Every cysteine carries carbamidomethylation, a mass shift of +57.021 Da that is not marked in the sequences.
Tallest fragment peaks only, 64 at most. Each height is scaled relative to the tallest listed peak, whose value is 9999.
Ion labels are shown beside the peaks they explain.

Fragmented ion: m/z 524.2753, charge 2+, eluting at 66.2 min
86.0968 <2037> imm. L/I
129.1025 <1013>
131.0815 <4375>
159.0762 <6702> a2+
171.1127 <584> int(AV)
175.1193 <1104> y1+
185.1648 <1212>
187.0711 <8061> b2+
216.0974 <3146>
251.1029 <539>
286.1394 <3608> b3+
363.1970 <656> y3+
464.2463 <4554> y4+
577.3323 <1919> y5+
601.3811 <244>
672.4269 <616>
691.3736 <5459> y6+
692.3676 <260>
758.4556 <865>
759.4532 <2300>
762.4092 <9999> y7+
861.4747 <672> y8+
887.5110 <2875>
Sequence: DAVANITTSR (0.99)
Modifications: none
Precursor mass error: +0.4 ppm
Matched intensity: 72%
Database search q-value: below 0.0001
Taxon: Pseudomonas putida
Observed mass: 1046.536 Da
Order not fixed by the main ion series: D1-A2, T8-S9

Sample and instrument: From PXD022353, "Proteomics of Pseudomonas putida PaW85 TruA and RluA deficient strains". Species: Pseudomonas putida KT2440. Conditions of this sample: strain: PaW85 (KT2440 isogenic); material: whole cells; genotype: rluA deletion; medium: M9 glucose + casamino acids; time: mid-log phase. Proteins were proteolysed with trypsin. Source instrument: LTQ Orbitrap XL.